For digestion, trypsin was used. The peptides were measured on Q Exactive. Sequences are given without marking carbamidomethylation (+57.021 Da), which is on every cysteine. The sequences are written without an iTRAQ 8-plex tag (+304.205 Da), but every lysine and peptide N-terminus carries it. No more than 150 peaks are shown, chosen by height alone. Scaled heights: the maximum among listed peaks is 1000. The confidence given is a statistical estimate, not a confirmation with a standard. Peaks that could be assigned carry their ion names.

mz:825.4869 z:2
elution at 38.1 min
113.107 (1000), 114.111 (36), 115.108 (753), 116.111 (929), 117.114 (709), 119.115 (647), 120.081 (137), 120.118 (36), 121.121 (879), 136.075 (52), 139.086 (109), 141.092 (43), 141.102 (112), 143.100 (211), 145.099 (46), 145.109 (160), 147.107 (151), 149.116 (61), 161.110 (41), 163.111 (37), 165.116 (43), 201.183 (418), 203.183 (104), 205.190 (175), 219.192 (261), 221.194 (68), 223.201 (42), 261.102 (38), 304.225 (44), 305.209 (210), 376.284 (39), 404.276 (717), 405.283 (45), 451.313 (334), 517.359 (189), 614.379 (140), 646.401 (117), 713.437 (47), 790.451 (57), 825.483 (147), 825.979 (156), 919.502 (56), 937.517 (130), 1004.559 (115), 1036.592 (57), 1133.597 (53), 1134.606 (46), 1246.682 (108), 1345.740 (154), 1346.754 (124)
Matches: no peptide assigned